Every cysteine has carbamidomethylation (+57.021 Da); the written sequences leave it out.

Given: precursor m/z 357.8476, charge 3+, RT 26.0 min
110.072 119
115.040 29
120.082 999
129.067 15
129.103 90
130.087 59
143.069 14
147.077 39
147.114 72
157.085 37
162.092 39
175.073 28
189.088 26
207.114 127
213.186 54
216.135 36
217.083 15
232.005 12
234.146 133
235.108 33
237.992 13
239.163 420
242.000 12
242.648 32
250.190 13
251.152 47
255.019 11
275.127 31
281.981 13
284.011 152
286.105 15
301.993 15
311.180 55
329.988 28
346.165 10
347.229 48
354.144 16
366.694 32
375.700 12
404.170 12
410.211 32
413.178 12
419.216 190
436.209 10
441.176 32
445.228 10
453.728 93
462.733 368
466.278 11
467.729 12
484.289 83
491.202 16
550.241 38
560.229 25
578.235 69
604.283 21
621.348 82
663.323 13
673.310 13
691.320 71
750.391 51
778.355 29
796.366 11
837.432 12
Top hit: FSSEHHLSK
Confidence in the match: high
Modified residues: none
Molecular formula: C47H70N14O15
Theoretical neutral mass: 1070.5145 Da
Intensity explained: 71%
Protein's organism: Homo sapiens
Observed mass: 1070.521 Da
Residues the ladder does not order: none
Peak annotations:
147.114	y1
234.146	y2
347.229	y3
484.289	y4
242.648	y4^2
621.348	y5
311.180	y5^2
750.391	y6
375.700	y6^2
837.432	y7
419.216	y7^2
462.733	y8^2
235.108	b2
129.103	y1-H2O
130.087	y1-NH3
216.135	y2-H2O
466.278	y4-H2O
366.694	y6-H2O^2
410.211	y7-H2O^2
453.728	y8-H2O^2
207.114	a2
147.077	int. SS-CO
175.073	int. SS
189.088	int. SE-CO
217.083	int. SE
251.152	int. HL
275.127	int. HH
354.144	int. SEH
404.170	int. EHH
441.176	int. SSEH
491.202	int. SEHH
110.072	imm. H
120.082	imm. F

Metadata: The biological material was derived from Homo sapiens. The data were collected using HCD fragmentation.